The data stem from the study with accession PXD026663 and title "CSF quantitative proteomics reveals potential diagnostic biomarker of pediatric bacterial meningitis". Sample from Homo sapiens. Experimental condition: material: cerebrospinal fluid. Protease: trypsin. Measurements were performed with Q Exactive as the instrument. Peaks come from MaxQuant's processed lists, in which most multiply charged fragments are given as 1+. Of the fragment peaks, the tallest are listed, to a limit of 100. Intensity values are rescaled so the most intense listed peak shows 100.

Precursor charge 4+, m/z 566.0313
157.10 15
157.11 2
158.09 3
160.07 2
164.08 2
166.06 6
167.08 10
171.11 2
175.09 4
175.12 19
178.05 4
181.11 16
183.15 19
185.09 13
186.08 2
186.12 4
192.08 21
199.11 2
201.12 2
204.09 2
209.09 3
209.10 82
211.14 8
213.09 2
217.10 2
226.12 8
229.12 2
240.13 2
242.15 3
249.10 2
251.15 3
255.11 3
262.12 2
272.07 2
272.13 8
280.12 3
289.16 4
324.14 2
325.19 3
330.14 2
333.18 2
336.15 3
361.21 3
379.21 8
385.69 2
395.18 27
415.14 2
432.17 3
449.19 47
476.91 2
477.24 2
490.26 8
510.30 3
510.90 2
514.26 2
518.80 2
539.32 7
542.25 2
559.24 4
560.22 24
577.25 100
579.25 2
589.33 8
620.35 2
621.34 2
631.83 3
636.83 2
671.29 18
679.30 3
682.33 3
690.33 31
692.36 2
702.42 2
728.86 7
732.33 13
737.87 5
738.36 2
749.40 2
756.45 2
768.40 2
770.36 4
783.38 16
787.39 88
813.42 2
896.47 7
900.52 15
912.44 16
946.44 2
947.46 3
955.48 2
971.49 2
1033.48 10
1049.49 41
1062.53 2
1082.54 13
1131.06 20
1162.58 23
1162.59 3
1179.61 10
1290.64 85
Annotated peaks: 175.12 is y1+, 289.16 is y2+, 449.19 is y3+, 577.25 is y4+, 690.33 is y5+, 787.39 is y6+, 209.10 is b2+, 395.18 is b3+, 542.25 is b4+, 671.29 is b5+, 336.15 is b5++, 912.44 is b7+, 1049.49 is b8+, 1162.58 is b9+, 1290.64 is b10+, 737.87 is b12++, 157.11 is y1-H2O+, 158.09 is y1-NH3+, 272.13 is y2-NH3+, 432.17 is y3-NH3+, 559.24 is y4-H2O+, 560.22 is y4-NH3+, 770.36 is y6-NH3+, 385.69 is y6-NH3++, 477.24 is y8-H2O++, 728.86 is b12-H2O++, 181.11 is a2+, 1131.06 is parent++, 157.10 is internal PS-CO, 167.08 is internal PS-H2O, 183.15 is internal PL-CO, 185.09 is internal PS, 211.14 is internal PL, 226.12 is internal QP, 242.15 is internal IQ, 251.15 is internal HI, 324.14 is internal HW, 379.21 is internal IQH
Proposed peptides: {"AHWFEIQHIQPSPLQC(+57.02)NR": "99%"}
Mods: carbamidomethylation on C16
Formula: C101H149N31O27S
Theoretical neutral mass: 2260.0960 Da
Share of listed intensity explained: 76%
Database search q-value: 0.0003
From protein: Ribonuclease K6 (RNASE6, Q93091)